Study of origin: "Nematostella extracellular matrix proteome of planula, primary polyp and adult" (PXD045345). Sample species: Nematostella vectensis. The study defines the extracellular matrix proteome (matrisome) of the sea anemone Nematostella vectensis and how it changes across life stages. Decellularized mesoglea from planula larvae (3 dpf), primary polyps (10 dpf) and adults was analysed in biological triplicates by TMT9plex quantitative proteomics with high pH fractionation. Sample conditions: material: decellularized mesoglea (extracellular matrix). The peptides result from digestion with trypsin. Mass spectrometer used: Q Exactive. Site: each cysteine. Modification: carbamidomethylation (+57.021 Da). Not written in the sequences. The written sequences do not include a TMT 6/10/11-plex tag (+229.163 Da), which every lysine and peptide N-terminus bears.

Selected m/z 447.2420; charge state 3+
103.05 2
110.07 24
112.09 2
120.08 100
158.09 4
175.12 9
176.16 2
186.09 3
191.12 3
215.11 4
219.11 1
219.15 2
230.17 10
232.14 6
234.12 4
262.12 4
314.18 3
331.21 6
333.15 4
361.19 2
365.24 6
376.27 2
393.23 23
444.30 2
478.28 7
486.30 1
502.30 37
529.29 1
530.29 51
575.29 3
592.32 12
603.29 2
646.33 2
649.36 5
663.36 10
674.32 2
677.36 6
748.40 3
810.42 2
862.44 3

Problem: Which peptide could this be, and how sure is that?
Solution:
  YHFANFVGR 99%

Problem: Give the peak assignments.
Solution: 175.12: y1, 232.14: y2, 331.21: y3, 478.28: y4, 592.32: y5, 663.36: y6, 810.42: y7, 393.23: b1, 530.29: b2, 677.36: b3, 748.40: b4, 862.44: b5, 158.09: y1-NH3, 215.11: y2-NH3, 314.18: y3-NH3, 575.29: y5-NH3, 646.33: y6-NH3, 365.24: a1, 502.30: a2, 649.36: a3, 186.09: internal AN, 191.12: internal FA-CO, 219.11: internal FA, 234.12: internal NF-CO, 262.12: internal NF, 333.15: internal FAN, 361.19: internal NFV, 110.07: Imm-H, 112.09: Imm-R-NH3, 120.08: Imm-F, 230.17: intact tag

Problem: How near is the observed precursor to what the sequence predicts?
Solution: The error is +0.4 ppm, given a calculated m/z of 447.2418.

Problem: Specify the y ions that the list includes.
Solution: y1, y2, y3, y4, y5, y6 and y7.

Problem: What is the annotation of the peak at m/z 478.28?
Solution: Ion: y4. m/z: 478.28. Corresponds to the last 4 residues (FVGR), charge 1+.